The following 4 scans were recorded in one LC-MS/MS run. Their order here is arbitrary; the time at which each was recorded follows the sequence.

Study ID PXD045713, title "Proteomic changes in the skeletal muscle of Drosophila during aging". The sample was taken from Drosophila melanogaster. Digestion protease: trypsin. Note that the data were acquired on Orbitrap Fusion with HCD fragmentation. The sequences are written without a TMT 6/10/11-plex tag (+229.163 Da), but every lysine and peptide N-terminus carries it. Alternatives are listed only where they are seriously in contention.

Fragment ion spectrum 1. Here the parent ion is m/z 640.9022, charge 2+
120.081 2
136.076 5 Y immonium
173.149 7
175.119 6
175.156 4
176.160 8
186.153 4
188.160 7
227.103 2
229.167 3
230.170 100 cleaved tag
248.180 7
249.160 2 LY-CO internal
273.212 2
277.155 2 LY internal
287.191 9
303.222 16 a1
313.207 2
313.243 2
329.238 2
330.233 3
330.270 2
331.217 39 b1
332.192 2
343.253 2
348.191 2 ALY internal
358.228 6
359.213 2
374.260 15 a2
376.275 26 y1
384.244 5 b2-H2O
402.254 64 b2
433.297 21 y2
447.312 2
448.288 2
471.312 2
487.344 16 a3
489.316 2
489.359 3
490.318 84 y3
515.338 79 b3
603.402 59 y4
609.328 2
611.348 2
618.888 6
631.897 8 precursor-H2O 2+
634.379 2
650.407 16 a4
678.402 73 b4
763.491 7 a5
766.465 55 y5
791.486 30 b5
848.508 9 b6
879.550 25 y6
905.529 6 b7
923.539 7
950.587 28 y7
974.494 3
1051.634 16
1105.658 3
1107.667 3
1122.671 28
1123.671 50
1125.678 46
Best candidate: TALYIGGK (almost certain)
RT: 60.7 min

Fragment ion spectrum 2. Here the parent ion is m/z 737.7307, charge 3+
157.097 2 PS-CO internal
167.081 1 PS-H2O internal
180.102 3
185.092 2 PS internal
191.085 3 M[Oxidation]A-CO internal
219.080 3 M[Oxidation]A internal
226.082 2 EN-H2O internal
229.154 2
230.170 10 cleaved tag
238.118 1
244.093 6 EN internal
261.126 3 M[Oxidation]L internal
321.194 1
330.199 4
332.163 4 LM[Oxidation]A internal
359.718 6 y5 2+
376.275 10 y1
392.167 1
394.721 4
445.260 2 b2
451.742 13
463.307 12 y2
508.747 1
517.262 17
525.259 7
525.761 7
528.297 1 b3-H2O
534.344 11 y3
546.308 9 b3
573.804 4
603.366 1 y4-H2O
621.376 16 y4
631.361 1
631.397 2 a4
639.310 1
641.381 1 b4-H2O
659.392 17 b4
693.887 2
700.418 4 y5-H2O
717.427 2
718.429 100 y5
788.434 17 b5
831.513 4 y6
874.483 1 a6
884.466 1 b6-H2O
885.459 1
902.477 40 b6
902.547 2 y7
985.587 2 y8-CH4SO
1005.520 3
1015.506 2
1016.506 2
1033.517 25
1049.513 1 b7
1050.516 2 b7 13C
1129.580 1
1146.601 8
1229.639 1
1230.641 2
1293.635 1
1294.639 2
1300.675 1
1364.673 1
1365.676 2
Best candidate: TNTIENM[Oxidation]LM[Oxidation]ALPSASK (almost certain)
RT: 119.6 min

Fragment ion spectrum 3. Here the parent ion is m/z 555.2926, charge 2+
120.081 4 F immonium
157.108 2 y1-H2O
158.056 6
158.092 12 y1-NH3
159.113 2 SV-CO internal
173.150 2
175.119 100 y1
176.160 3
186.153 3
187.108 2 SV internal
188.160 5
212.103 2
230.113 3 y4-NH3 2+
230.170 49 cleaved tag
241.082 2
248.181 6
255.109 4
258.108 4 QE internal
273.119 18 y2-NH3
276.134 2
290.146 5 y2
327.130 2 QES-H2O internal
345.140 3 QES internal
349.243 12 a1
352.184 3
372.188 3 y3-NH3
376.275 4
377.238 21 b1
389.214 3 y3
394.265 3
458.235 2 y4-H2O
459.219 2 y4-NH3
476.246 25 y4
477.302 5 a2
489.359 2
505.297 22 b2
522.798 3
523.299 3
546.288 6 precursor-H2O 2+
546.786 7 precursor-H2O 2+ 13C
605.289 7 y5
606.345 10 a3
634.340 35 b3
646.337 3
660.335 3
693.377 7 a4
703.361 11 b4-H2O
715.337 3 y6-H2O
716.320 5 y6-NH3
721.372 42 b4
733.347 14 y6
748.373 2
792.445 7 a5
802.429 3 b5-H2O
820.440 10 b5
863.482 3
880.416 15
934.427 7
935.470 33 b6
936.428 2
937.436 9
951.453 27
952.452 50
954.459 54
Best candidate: FQESVDR (almost certain)
RT: 32.7 min

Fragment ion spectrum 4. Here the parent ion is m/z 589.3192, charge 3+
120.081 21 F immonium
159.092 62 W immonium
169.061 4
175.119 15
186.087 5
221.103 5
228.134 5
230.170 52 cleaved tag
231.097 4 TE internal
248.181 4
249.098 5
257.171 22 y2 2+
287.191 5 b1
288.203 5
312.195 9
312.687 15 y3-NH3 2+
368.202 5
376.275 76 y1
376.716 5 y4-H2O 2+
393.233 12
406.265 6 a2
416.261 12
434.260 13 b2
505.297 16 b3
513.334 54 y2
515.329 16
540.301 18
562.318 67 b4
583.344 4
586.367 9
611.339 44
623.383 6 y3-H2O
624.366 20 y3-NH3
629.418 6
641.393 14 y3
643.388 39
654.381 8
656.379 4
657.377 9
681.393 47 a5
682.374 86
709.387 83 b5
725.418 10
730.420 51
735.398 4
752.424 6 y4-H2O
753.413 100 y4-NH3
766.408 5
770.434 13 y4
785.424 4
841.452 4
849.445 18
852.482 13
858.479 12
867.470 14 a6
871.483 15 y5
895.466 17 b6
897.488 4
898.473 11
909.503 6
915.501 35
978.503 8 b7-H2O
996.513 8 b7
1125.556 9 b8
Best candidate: GFAGFWTEQHK (almost certain)
RT: 73.0 min